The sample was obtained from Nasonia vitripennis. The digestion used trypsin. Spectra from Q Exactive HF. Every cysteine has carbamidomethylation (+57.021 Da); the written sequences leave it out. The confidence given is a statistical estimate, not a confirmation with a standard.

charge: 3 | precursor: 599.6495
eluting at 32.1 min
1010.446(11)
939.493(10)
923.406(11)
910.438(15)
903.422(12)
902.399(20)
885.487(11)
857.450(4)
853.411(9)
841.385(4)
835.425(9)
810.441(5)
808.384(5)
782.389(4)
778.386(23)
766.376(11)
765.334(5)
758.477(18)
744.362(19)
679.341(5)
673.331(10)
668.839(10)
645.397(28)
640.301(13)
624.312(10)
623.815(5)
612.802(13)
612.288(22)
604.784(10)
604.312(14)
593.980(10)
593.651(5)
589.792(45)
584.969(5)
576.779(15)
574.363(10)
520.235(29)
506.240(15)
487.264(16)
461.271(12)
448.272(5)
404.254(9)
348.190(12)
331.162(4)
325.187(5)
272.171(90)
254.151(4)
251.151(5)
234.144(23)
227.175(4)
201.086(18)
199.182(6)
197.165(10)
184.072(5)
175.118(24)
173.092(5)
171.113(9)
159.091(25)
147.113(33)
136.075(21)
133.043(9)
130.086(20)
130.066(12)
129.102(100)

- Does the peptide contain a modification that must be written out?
  Modifications to report: none.

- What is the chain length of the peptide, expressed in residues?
  Residue count: 16.

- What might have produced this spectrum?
  - KICNEEGAHLAIINSK, very high

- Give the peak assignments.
  y1-H2O	129.102
y1	147.113
b9 2+	520.235
y6	645.397
y14 2+	778.386
y2	234.144
b11 2+	612.288
y1-NH3	130.086
b8	902.399
y7	758.477
b10 2+	576.779
y3	348.190
y4	461.271
y5	574.363
b12 2+	668.839
precursor-NH3 3+	593.980
imm C(cam)	133.043
precursor-H2O 3+	593.651
y8 2+	448.272
y3-NH3	331.162
b14 2+	782.389

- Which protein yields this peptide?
  C-type lectin domain-containing protein (A0A7M7Q8U1), residues 219 to 234.